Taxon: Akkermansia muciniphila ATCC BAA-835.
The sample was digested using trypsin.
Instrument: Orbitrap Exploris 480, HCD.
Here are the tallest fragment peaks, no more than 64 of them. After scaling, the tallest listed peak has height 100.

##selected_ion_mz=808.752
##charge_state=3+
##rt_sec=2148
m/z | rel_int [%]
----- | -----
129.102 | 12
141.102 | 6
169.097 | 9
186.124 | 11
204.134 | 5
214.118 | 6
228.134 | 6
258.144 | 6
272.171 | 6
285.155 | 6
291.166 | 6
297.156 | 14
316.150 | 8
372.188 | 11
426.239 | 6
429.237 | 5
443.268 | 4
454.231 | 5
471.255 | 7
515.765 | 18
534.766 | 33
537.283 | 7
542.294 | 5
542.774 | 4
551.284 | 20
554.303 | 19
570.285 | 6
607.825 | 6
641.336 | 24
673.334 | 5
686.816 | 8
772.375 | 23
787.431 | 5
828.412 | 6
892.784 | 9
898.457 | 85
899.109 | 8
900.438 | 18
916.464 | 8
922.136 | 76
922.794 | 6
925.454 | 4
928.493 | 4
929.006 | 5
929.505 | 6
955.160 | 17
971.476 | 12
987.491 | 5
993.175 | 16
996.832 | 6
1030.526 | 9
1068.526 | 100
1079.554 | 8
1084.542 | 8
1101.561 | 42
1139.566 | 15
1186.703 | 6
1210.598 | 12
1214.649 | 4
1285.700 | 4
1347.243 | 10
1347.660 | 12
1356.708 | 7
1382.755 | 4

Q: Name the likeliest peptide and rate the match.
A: TDVLKVMNEAIAAPAQMSPNAPR - confident, 99%

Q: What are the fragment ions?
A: 141.102 is internal-AP-28, 169.097 is internal-AP, 272.171 is y2, 297.156 is internal-PAQ, 316.150 is b3, 429.237 is b4, 515.765 is b9^2, 534.766 is y10^2, 537.283 is y5-17, 542.774 is b10-17^2, 551.284 is b10^2, 554.303 is y5, 570.285 is y11^2, 607.825 is b11^2, 641.336 is y6, 772.375 is y7, 787.431 is b7, 900.438 is y8, 925.454 is y18-18^2, 971.476 is y9, 1030.526 is b9, 1068.526 is y10, 1084.542 is b10-17, 1101.561 is b10, 1139.566 is y11, 1210.598 is y12, 1214.649 is b11, 1285.700 is b12, 1356.708 is b13
Likely interfering peptide: SGLNVAPIITHRLPYTEFREGFEAMNSGK, charge 4, m/z 809.42; its peaks: 204.134 is y2, 258.144 is b3, 291.166 is y3, 372.188 is b4, 471.255 is b5, 542.294 is b6